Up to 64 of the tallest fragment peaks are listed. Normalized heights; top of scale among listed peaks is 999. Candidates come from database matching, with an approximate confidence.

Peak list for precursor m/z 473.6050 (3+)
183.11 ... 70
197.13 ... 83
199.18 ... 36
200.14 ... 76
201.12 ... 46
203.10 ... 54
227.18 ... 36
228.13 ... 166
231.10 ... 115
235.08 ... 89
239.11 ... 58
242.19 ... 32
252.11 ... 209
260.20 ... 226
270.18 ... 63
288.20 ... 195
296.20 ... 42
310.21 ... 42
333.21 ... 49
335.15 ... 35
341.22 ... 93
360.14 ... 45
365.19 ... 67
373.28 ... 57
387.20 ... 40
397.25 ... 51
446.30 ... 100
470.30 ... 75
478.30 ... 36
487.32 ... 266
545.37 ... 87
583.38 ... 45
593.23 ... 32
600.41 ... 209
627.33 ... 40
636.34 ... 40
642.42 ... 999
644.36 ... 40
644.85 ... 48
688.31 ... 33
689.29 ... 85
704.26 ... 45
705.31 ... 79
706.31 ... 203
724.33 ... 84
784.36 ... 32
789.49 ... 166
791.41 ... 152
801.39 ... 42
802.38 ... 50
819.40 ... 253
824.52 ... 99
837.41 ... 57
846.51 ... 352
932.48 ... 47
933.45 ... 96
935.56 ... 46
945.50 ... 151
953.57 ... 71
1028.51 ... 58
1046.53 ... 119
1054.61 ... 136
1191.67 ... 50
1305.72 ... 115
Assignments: 260.20 y2 +LK | 373.28 y3 +I | 487.32 y4 +N | 600.41 y5 +L | 824.52 y7 +E(-18.01)L | 953.57 y8 +E | 1054.61 y9 +T | 1191.67 y10 +H | 1305.72 y11 +N | 228.13 b2 +IN | 365.19 b3 +H | 706.31 b6 +TEE(-18.01) | 819.40 b7 +L | 932.48 b8 +L | 1046.53 b9 +N | 242.19 y2-H2O | 470.30 y4-NH3 | 583.38 y5-NH3 | 935.56 y8-H2O | 644.36 y11-H2O++ | 644.85 y11-NH3++ | 688.31 b6-H2O | 689.29 b6-NH3 | 801.39 b7-H2O | 802.38 b7-NH3 | 1028.51 b9-H2O | 200.14 a2 | 791.41 a7 | 341.22 int. LLN
Ranking:
* INHTEE(-18.01)LLNILK (uncertain, 55%)
* INHTE(-18.01)ELLNILK (outside chance, 25%)
* INHT(-18.01)EELLNILK (outside chance, 5%)
Localization is not certain.
From protein: Nucleoporin NUP159 (NUP159, P40477) | Neutral mass: 1417.793 Da

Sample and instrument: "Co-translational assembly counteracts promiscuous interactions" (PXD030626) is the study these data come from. The sample comes from Saccharomyces cerevisiae. Experimental condition: material: affinity pull-down eluate. The protease here was trypsin. Source instrument: Orbitrap Fusion Lumos. Multiply charged fragments may be listed at their singly charged m/z, since the data were charge-deconvoluted.